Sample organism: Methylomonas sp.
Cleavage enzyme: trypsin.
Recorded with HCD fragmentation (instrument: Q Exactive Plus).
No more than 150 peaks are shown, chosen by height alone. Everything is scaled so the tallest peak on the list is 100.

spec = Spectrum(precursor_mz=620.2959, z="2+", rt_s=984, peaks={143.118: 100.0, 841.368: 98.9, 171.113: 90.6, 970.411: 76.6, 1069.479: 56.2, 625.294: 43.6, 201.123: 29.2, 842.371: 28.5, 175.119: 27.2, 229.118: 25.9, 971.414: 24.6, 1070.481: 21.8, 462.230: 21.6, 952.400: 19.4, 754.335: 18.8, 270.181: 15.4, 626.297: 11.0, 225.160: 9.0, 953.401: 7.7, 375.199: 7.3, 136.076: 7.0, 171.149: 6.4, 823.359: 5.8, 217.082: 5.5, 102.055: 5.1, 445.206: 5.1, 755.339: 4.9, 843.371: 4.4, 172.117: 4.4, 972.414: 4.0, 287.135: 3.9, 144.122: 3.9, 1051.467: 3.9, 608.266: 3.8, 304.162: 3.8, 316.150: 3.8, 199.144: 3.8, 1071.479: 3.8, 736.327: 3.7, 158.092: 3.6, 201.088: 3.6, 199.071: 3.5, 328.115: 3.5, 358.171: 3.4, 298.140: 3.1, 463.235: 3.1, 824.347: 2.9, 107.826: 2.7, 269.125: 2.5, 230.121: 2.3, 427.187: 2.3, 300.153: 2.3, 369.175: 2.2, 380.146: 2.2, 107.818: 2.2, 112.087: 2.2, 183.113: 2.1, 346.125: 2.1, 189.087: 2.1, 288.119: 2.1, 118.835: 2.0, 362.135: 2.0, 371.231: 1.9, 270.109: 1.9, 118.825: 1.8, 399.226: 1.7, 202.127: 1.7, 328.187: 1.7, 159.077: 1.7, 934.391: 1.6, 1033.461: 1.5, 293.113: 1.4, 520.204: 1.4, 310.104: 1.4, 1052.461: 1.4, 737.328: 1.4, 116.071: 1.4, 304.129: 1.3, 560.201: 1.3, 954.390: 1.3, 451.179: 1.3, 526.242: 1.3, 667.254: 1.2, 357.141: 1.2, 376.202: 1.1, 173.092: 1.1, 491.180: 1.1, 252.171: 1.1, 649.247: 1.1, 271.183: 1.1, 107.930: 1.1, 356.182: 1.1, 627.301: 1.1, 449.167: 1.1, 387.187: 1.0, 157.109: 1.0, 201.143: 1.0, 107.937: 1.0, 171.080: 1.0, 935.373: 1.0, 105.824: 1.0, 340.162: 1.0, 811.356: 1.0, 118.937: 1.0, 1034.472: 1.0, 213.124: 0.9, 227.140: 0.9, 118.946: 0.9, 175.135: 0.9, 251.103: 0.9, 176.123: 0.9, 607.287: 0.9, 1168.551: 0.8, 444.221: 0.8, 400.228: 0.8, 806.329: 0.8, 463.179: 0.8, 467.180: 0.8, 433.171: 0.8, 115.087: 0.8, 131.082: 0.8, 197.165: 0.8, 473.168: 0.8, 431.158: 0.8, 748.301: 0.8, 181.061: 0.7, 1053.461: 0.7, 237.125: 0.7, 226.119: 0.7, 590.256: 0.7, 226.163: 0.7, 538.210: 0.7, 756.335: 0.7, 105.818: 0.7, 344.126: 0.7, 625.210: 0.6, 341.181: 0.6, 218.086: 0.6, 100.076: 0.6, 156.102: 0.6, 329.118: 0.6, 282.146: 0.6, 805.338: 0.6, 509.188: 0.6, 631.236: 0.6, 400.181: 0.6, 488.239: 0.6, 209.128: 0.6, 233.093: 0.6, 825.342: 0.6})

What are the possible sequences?
AVVESEYSAER
P(correct): 0.99

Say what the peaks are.
102.055 -> immonium E | 112.087 -> immonium R-NH3 | 131.082 -> int. SA-CO | 136.076 -> immonium Y | 143.118 -> a2 | 144.122 -> a2 iso1 | 157.109 -> y1-H2O | 158.092 -> y1-NH3 | 159.077 -> int. SA | 171.113 -> b2 | 171.149 -> int. VV-CO | 172.117 -> b2 iso1 | 173.092 -> int. AE-CO | 175.119 -> y1 | 176.123 -> y1 iso1 | 189.087 -> int. ES-CO | 199.071 -> int. ES-H2O | 199.144 -> int. VV | 201.088 -> int. AE | 201.123 -> int. VE-CO | 202.127 -> int. VE-CO iso1 | 217.082 -> int. ES | 218.086 -> int. ES iso1 | 229.118 -> int. VE | 230.121 -> int. VE iso1 | 233.093 -> int. YS-H2O | 251.103 -> int. YS | 252.171 -> b3-H2O | 270.109 -> int. SAE-H2O | 270.181 -> b3 | 271.183 -> b3 iso1 | 287.135 -> y2-NH3 | 288.119 -> int. SAE | 293.113 -> int. EY | 298.140 -> int. VES-H2O | 304.162 -> y2 | 316.150 -> int. VES | 328.115 -> int. ESE-H2O | 328.187 -> int. VVE | 329.118 -> int. ESE-H2O iso1 | 346.125 -> int. ESE | 358.171 -> y3-NH3 | 362.135 -> int. SEY-H2O | 371.231 -> a4 | 375.199 -> y3 | 376.202 -> y3 iso1 | 380.146 -> int. SEY | 399.226 -> b4 | 400.228 -> b4 iso1 | 444.221 -> y4-H2O | 445.206 -> y4-NH3 | 451.179 -> int. EYSA | 462.230 -> y4 | 463.235 -> y4 iso1 | 467.180 -> int. SEYS | 509.188 -> int. ESEY | 526.242 -> y9-H2O^2 | 607.287 -> y5-H2O | 608.266 -> y5-NH3 | 625.294 -> y5 | 626.297 -> y5 iso1 | 627.301 -> y5 iso2 | 736.327 -> y6-H2O | 737.328 -> y6-H2O iso1 | 754.335 -> y6 | 755.339 -> y6 iso1 | 823.359 -> y7-H2O | 824.347 -> y7-NH3 | 841.368 -> y7 | 842.371 -> y7 iso1 | 843.371 -> y7 iso2 | 952.400 -> y8-H2O | 953.401 -> y8-H2O iso1 | 970.411 -> y8 | 971.414 -> y8 iso1 | 972.414 -> y8 iso2 | 1051.467 -> y9-H2O | 1069.479 -> y9 | 1070.481 -> y9 iso1 | 1071.479 -> y9 iso2 | 1168.551 -> y10

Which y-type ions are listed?
y1, y2, y3, y4, y5, y6, y7, y8, y9 and y10.

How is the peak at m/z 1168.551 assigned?
What appears at m/z 1168.551 is y10, namely the last 10 residues (VVESEYSAER), charge 1+.